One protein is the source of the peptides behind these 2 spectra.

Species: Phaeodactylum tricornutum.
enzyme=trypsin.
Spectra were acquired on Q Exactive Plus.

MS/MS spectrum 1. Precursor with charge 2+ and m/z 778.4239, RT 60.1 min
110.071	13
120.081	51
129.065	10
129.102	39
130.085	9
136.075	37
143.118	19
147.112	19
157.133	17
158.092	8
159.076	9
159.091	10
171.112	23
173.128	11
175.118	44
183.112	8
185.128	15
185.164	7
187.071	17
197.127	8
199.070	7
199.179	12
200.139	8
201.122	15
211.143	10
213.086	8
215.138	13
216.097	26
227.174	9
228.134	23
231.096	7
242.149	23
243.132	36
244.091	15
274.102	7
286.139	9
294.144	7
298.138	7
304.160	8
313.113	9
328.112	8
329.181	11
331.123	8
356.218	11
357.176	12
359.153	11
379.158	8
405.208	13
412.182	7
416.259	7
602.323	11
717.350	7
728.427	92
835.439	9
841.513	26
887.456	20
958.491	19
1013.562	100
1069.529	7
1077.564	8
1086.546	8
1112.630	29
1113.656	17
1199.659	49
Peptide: LGGESVD[+57.0215]LPLLTER
How sure: fairly high, 90%
Alternatives: n/a
Matched peaks: a2 143.118, y1-NH3 158.092, int(GE-CO) 159.076, b2 171.112, y1 175.118, int(GE) 187.071, int(LT-H2O) 197.127, int(LL-CO) 199.179, a3 200.139, int(LP) 211.143, int(TE-H2O) 213.086, int(LT) 215.138, int(LL) 227.174, b3 228.134, int(TE) 231.096, int(GGE) 244.091, int(GES) 274.102, int(D[+57.0215]L) 286.139, y2 304.160, a4 329.181, int(GGES) 331.123, b4 357.176, int(SVD[+57.0215]) 359.153, y3 405.208, y6 728.427, y7 841.513, y8 1013.562, y9 1112.630, y10 1199.659

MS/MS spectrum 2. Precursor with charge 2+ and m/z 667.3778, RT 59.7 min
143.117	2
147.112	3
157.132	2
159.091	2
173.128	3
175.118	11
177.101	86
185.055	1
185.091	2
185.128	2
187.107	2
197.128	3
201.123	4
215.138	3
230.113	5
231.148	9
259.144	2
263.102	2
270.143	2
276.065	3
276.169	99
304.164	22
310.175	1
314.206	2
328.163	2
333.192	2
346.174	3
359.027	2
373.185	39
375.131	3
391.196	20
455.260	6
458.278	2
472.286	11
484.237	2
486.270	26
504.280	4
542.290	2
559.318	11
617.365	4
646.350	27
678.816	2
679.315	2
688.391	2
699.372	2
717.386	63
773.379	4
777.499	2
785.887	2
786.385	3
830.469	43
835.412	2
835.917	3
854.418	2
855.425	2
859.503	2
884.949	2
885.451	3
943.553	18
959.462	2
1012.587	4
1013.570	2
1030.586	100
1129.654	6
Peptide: [+57.0215]-FVSLIASSPSIR
How sure: fairly high, 85%
Alternatives: n/a
Matched peaks: int(IA-CO) 157.132, int(SL-CO) 173.128, y1 175.118, a1 177.101, int(SP) 185.091, int(IA) 185.128, int(VS) 187.107, int(SL) 201.123, a2 276.169, b2 304.164, int(SLI) 314.206, b3-H2O 373.185, b3 391.196, y4-NH3 455.260, y4 472.286, b4-H2O 486.270, b4 504.280, y5-NH3 542.290, y5 559.318, b5 617.365, y6 646.350, y7-H2O 699.372, y7 717.386, y8 830.469, y9 943.553, y10 1030.586, y11 1129.654

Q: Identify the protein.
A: ATP synthase gamma chain, chloroplastic (ATPC, Q41075).

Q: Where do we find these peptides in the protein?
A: LGGESVDLPLLTER (115-128), FVSLIASSPSIR (231-242).

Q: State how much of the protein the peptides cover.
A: Residues covered: 26; residues in the protein: 370; coverage: 7%.